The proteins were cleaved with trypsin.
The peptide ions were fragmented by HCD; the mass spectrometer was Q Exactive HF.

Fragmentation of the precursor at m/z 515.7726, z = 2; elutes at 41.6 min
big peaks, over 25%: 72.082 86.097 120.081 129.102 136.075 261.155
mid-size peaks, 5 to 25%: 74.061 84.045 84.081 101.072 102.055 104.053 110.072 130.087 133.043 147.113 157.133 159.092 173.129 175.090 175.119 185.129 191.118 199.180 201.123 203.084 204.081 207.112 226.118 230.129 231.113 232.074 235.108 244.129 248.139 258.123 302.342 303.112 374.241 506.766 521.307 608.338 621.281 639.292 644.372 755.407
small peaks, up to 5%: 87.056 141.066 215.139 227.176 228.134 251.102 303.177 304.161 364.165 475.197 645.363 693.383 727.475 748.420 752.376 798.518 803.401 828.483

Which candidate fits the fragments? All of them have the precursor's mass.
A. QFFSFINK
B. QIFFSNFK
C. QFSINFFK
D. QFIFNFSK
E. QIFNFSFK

Pick A, QFFSFINK. Number of matched b and y ions: 6 for A, 1 for B, 2 for C, 2 for D and 1 for E.

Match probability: 0.99
What each peak is:
147.113  y1
261.155  y2
374.241  y3
521.307  y4
608.338  y5
755.407  y6
129.102  y1-H2O
130.087  y1-NH3
244.129  y2-NH3
258.123  b2-H2O
639.292  b5-H2O
752.376  b6-H2O
101.072  a1
248.139  a2
506.766  precursor-H2O++
207.112  int(FS-CO)
228.134  int(IN)
235.108  int(FS)
84.045  Q-NH3 immonium
84.081  K-NH3 immonium
86.097  L/I immonium
87.056  N immonium
120.081  F immonium